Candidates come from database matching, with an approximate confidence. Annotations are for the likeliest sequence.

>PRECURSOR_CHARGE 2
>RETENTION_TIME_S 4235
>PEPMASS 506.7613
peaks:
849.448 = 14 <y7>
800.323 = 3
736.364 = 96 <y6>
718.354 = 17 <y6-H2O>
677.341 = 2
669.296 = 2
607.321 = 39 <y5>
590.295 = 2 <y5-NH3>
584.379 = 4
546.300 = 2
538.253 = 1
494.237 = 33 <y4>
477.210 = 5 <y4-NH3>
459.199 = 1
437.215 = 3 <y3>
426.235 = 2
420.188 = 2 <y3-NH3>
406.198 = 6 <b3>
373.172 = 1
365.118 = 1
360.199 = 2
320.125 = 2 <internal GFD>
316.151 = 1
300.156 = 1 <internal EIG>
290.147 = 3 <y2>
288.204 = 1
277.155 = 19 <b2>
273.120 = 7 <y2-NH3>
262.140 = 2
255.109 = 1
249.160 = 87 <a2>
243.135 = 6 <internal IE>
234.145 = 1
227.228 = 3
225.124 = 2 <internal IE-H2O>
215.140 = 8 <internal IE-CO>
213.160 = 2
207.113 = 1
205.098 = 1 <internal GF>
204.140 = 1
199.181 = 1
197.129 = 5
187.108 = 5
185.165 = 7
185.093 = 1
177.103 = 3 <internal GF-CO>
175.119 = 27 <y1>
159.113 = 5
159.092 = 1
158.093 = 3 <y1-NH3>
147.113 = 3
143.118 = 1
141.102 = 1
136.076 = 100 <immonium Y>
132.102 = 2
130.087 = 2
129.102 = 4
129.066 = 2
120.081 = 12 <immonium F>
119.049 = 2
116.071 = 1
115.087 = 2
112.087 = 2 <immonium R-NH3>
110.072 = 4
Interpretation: YIEIGFDR (confidence 99%)
Calculated mass: 1011.5025 Da
Cleavages seen: 7 of 7
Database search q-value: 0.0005
Protein: Unconventional myosin-Va isoform X2 (myo5ab, A0A8M3API9)
Position in protein: 223-230
Organism: Danio rerio
Observed mass: 1011.508 Da
Order not fixed by the main ion series: none

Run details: The sample was obtained from Danio rerio. The peptides come from proteins digested with trypsin. Fragmentation by HCD.